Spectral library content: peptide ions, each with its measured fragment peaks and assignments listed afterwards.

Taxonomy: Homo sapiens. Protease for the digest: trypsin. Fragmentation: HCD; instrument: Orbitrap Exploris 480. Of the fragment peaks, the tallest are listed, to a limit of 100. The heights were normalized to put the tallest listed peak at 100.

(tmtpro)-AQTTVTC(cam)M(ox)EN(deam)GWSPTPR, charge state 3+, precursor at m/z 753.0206
- 110.071;56
- 115.086;13
- 120.081;41
- 136.076;37
- 138.055;19
- 141.102;18
- 143.081;30
- 153.066;16
- 155.081;32
- 158.092;20 = y_1-17
- 159.091;22 = W immonium
- 167.081;24 = SP-18 internal
- 169.133;25
- 171.076;49
- 173.128;15 = TV-28 internal
- 175.119;72 = y_1
- 185.092;24 = SP internal
- 201.123;20 = TV internal
- 226.118;16
- 228.133;11
- 230.170;76
- 233.180;49
- 242.113;11
- 255.145;35 = y_2-17
- 262.085;17 = TC(cam) internal
- 268.128;12
- 272.171;57 = y_2
- 294.177;14
- 303.177;11
- 305.214;84 = tag ion
- 323.224;95
- 325.150;12
- 330.704;17
- 335.695;47
- 344.701;42
- 362.234;19
- 376.251;71 = b_1
- 388.287;27
- 394.235;22
- 406.261;22
- 440.282;16
- 451.318;60
- 452.259;11 = y_4-18
- 461.303;13
- 470.271;77 = y_4
- 476.313;21 = a_2
- 484.256;12
- 490.782;13
- 491.279;20
- 504.310;59 = b_2
- 508.252;13
- 508.342;29
- 548.372;20
- 557.302;83 = y_5
- 561.330;11
- 579.373;13
- 595.373;34
- 596.348;12
- 596.934;11
- 605.357;45 = b_3
- 627.819;30
- 640.341;13
- 662.380;14
- 684.363;13
- 688.394;50 = b_4-18
- 694.442;17
- 696.352;38
- 706.404;100 = b_4
- 720.880;34
- 724.416;12
- 743.382;31 = y_6
- 770.915;11
- 787.463;32 = b_5-18
- 800.404;98 = y_7
- 805.472;64 = b_5
- 811.403;17
- 861.416;12
- 888.512;15 = b_6-18
- 890.562;32
- 897.414;12 = y_8-18
- 898.404;13 = y_8-17
- 906.520;43 = b_6
- 909.467;12
- 915.428;100 = y_8
- 967.515;12
- 975.536;13
- 1023.547;12
- 1044.473;70 = y_9
- 1048.542;13 = b_7-18
- 1051.043;12
- 1066.545;23 = b_7
- 1127.510;25 = y_10-64
- 1191.506;13 = y_10
- 1285.639;12
- 1287.539;25 = y_11-64
- 1343.731;14
- 1347.737;25
- 1349.738;28
- 1350.728;29
- 1388.587;31 = y_12-64
How sure: 0.99

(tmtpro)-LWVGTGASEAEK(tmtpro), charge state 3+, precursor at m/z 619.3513
- 110.071;7
- 113.071;4
- 120.081;18
- 136.076;7
- 141.066;13 = GT-18 internal
- 153.066;3
- 155.081;6
- 159.076;12 = GT internal
- 159.092;10 = W immonium
- 171.076;5
- 173.092;5 = EA-28 internal
- 175.119;6
- 179.170;4
- 183.076;3 = EA-18 internal
- 186.124;5
- 189.087;11 = SE-28 internal
- 198.087;19 = GTG-18 internal
- 199.071;15 = SE-18 internal
- 201.087;6 = EA internal
- 214.118;5
- 216.098;4 = GTG internal
- 217.082;20 = SE internal
- 230.113;4 = TGA internal
- 230.170;22
- 232.176;5
- 233.180;6
- 240.134;6
- 267.108;4
- 270.108;6 = ASE-18 internal
- 277.118;5
- 281.679;4 = y_2-18^2+
- 288.119;4 = ASE internal
- 288.134;5
- 299.135;4
- 302.692;7
- 305.214;39 = tag ion
- 308.692;9
- 316.129;3
- 322.240;3
- 323.224;27
- 338.146;4
- 338.229;6
- 352.226;10
- 358.226;4
- 380.737;4
- 388.288;12
- 390.303;16 = a_1
- 417.294;3
- 418.298;82 = b_1
- 419.325;3
- 422.255;8
- 431.260;3
- 436.768;7
- 440.282;4
- 445.171;3
- 450.765;26
- 451.319;100 = y_1
- 475.320;4
- 486.787;4
- 487.319;3
- 490.374;9
- 506.289;3
- 517.365;20
- 518.369;74
- 520.795;7
- 522.356;5
- 560.386;3
- 562.351;15 = y_2-18
- 564.403;11
- 566.346;4
- 574.388;9
- 575.391;20
- 575.428;10
- 576.385;8 = a_2
- 580.362;56 = y_2
- 590.346;3
- 591.422;16
- 601.405;11
- 603.378;3
- 604.334;3
- 604.377;89 = b_2
- 613.376;8
- 651.397;51 = y_3
- 651.436;7
- 663.477;4
- 675.450;7 = a_3
- 679.430;4
- 703.445;52 = b_3
- 722.471;4
- 760.467;32 = b_4
- 762.431;5 = y_4-18
- 780.443;13 = y_4
- 843.503;3 = b_5-18
- 861.512;12 = b_5
- 867.473;15 = y_5
- 918.534;18 = b_6
- 961.577;3 = a_7
- 989.573;9 = b_7
- 1058.592;5 = b_8-18
- 1077.601;3
How sure: 0.99

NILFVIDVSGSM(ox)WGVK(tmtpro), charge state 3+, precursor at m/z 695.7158
- 110.071;5
- 112.076;4
- 115.086;3
- 120.081;45 = F immonium
- 136.076;12
- 141.102;5
- 143.081;3
- 143.118;4
- 143.210;3
- 155.081;5
- 155.118;5
- 159.091;38 = W immonium
- 169.097;4 = VS-18 internal
- 169.133;3
- 170.059;3
- 171.076;5
- 171.113;3
- 173.128;4
- 175.119;12
- 179.169;3
- 183.113;10
- 183.149;3
- 185.887;3
- 187.108;6 = VS internal
- 197.128;4
- 199.180;3
- 200.102;3
- 200.139;77 = a_2
- 201.123;6 = ID-28 internal
- 208.723;3
- 211.144;6
- 213.087;4
- 215.139;3
- 219.149;4 = FV-28 internal
- 220.931;3
- 226.118;3
- 228.134;40 = b_2
- 229.117;5 = ID internal
- 230.170;13
- 232.176;6
- 233.165;10 = LF-28 internal
- 233.180;12
- 244.107;3 = WG internal
- 247.144;7 = FV internal
- 261.159;14 = LF internal
- 282.181;5
- 296.197;3
- 304.210;3 = y_3^2+
- 305.214;15 = tag ion
- 306.127;5
- 323.224;35
- 327.201;4
- 328.187;6 = VID internal
- 341.218;24 = b_3
- 360.228;6 = LFV internal
- 361.117;6
- 376.251;5
- 388.288;11
- 404.281;4
- 418.298;10
- 440.282;4
- 450.316;5
- 451.319;100 = y_1
- 461.301;3
- 475.255;4 = FVID internal
- 488.286;10 = b_4
- 488.314;3
- 531.381;3
- 538.350;4
- 548.300;4
- 548.371;6
- 550.388;20 = y_2
- 564.404;4
- 582.363;4
- 587.354;6 = b_5
- 589.393;3
- 598.388;4
- 606.408;3
- 607.409;49 = y_3
- 624.366;3
- 668.382;4
- 671.734;3
- 750.409;3
- 758.929;3
- 759.434;5
- 790.431;3 = y_12-18^2+
- 793.488;25 = y_4
- 801.506;3
- 809.443;3
- 836.440;4
- 872.520;4
- 940.521;3 = y_5
- 951.461;3
- 1107.608;4 = y_8-64
- 1128.684;3
- 1145.630;6
- 1162.090;3
- 1171.605;4 = y_8
- 1216.588;3
- 1902.842;3
How sure: 0.99

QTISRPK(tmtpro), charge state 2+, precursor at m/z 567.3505
- 112.086;2 = R-17 immonium
- 115.086;2
- 140.070;3
- 184.107;2
- 185.091;4
- 187.143;2
- 194.091;1
- 201.122;1
- 202.118;5 = a_2
- 212.102;7 = b_2-18
- 213.086;2 = b_2-17
- 227.113;4
- 230.112;8 = b_2
- 230.169;4
- 232.176;2
- 233.179;4
- 244.139;1
- 274.689;3
- 280.164;2
- 298.174;1
- 305.213;5 = tag ion
- 307.175;1
- 308.159;2
- 315.201;1 = a_3
- 325.185;5 = b_3-18
- 340.196;2
- 343.196;2 = b_3
- 344.226;1
- 387.235;3
- 388.233;3
- 388.286;3
- 392.252;3
- 396.254;1 = y_4^2+
- 412.216;2 = b_4-18
- 413.201;2 = b_4-17
- 415.230;1
- 417.231;1
- 420.246;1
- 430.227;1 = b_4
- 451.318;5 = y_1
- 452.796;1 = y_5^2+
- 503.321;2 = y_6^2+
- 526.295;2
- 545.336;3
- 548.370;42 = y_2
- 549.831;4
- 551.292;3
- 558.343;24 = prec-18^2+
- 558.836;18 = prec-17^2+
- 569.301;5 = b_5-17
- 586.328;17 = b_5
- 604.338;1
- 683.380;4 = b_6
- 684.363;2
- 687.444;5 = y_3-17
- 701.391;14
- 774.476;9 = y_4-17
- 791.502;3 = y_4
- 829.485;2
- 883.502;1
- 884.497;2
- 886.508;2
- 887.559;3 = y_5-17
- 901.519;6
- 904.527;6
- 904.588;3 = y_5
- 912.508;1
- 928.529;2
- 929.529;2
- 933.545;2
- 937.521;2
- 938.512;4
- 942.536;2
- 943.531;3
- 954.546;9
- 955.536;23
- 959.559;9
- 960.551;15
- 972.556;73
- 972.621;1
- 973.555;100
- 977.571;68
- 982.539;1
- 984.543;1
- 985.537;2
- 1000.550;5
- 1002.553;6
- 1005.565;4
- 1005.636;2 = y_6
- 1007.573;2
How sure: 0.99

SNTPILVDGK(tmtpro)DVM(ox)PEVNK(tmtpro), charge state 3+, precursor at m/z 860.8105
- 110.071;7
- 115.050;5
- 120.081;8
- 136.076;6
- 138.055;24
- 143.082;4
- 155.082;5
- 157.061;4
- 168.065;5
- 171.076;9
- 175.119;14
- 181.097;10 = TP-18 internal
- 183.149;49 = PI-28 internal
- 185.055;8 = b_2-17
- 199.107;10 = TP internal
- 202.082;53 = b_2
- 204.086;9
- 211.144;43 = PI internal
- 216.098;5 = NT internal
- 226.118;4
- 227.103;11 = PE internal
- 230.170;19
- 232.177;5
- 233.180;14
- 252.097;5
- 257.124;9
- 283.140;4
- 285.119;7 = b_3-18
- 294.181;13 = TPI-18 internal
- 303.130;18 = b_3
- 305.214;22 = tag ion
- 312.191;11 = TPI internal
- 323.225;21
- 324.228;36 = PIL internal
- 356.156;11
- 382.172;5 = b_4-18
- 383.156;5 = b_4-17
- 388.287;13
- 395.300;6
- 423.296;6 = PILV internal
- 425.276;5 = TPIL internal
- 445.766;13 = y_5^2+
- 451.319;37 = y_1
- 467.262;4
- 495.256;10 = b_5-18
- 508.340;6
- 513.266;8 = b_5
- 519.285;5 = y_6^2+
- 548.337;6 = y_2-17
- 565.362;47 = y_2
- 571.841;4
- 605.358;13 = DGK(tmtpro) internal
- 608.341;13 = b_6-18
- 609.322;4 = b_6-17
- 626.351;8 = b_6
- 645.388;5
- 664.430;30 = y_3
- 704.427;8 = VDGK(tmtpro) internal
- 707.408;7 = b_7-18
- 720.384;20 = DGK(tmtpro)D internal
- 738.771;5
- 784.410;5
- 791.457;6
- 793.473;7 = y_4
- 819.452;25
- 838.994;29 = y_10-64^2+
- 851.462;5
- 870.993;14 = y_10^2+
- 871.495;21 = y_10^2+ isotope
- 872.516;4 = y_5-18
- 873.499;6 = y_5-17
- 888.002;5
- 890.525;100 = y_5
- 896.507;36 = y_11-64^2+
- 902.488;12
- 918.519;10
- 919.505;8 = y_11-18^2+
- 919.993;6 = y_11-17^2+
- 928.504;32 = y_11^2+
- 932.537;6
- 946.042;20 = y_12-64^2+
- 966.486;16
- 969.539;5
- 973.563;18 = y_6-64
- 978.042;11 = y_12^2+
- 978.544;15 = y_12^2+ isotope
- 1001.556;5
- 1002.586;16 = y_13-64^2+
- 1034.584;10 = y_13^2+
- 1037.562;7 = y_6
- 1059.123;4
- 1065.554;8 = b_17^2+
- 1072.630;6 = y_7-64
- 1107.651;7 = y_15-64^2+
- 1114.639;5
- 1128.589;4
- 1136.630;6 = y_7
- 1139.651;6 = y_15^2+
- 1251.657;5 = y_8
- 1637.890;5
How sure: 0.99